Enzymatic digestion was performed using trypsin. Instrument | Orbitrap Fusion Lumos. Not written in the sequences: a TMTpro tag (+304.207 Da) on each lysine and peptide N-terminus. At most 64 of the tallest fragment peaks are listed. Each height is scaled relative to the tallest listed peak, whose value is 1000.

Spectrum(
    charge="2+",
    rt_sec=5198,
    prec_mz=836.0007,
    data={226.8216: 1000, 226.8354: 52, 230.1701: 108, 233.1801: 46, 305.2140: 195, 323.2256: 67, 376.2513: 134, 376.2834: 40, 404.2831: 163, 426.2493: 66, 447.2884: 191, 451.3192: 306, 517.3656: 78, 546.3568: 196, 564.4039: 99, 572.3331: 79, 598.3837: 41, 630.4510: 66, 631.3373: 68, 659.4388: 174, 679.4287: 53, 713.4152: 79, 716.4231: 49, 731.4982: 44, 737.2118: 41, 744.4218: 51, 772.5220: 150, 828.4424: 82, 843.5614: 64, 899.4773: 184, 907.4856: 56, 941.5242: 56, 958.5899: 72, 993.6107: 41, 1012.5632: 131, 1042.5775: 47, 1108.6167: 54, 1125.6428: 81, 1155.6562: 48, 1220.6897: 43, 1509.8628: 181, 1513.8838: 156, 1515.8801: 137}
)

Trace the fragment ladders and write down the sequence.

The neutral mass of the precursor (m/z 836.0007, 2+) is 1669.987 Da.

Here is the y series, read from the C-terminus and starting from water plus a proton (19.018):
y1 451.3192: +432.3014 = K(+304.21)
y2 598.3837: +147.0645 = F
y3 713.4152: +115.0315 = perhaps D
y4 828.4424: +115.0272 = D
y5 899.4773: +71.0349 = A
y6 1012.5632: +113.0859 = L/I
y7 1125.6428: +113.0796 = L/I
From the last y ion to the whole peptide (MH+): 545.35 = a gap that fits L/I + Q, after taking off the terminal +304.21 (order open)

We read the b series from the N-terminus, starting from a proton (1.007):
b1 376.2513: +375.2440 = A with the terminal +304.21
b2 447.2884: +71.0371 = A
b3 546.3568: +99.0684 = V
b4 659.4388: +113.0820 = L/I
b5 772.5220: +113.0832 = L/I
b6 843.5614: +71.0394 = A
b7 958.5899: +115.0285 = D
b9 1220.6897: +262.0998 = a gap that fits D + F, or M + M (order open)
What is left from the last b ion to MH+ less water: 432.29 = K(+304.21)

Result: AAVLLAD[115.0315]FK, incomplete where a mass is shown. Read L as L or I.

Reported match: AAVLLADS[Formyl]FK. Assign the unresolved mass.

115.0315: S[Formyl], 115.027 by calculation
Whole peptide: calculated 1669.990 Da, measured 1669.987.

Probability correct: 0.90
Matched peaks:
305.21	intact tag
376.25	b(1)
447.29	b(2)
451.32	y(1)
546.36	b(3)
598.38	y(2)
659.44	b(4)
713.42	y(3)
772.52	b(5)
828.44	y(4)
843.56	b(6)
899.48	y(5)
958.59	b(7)
1012.56	y(6)
1108.62	y(7)-NH3
1125.64	y(7)
1220.69	b(9)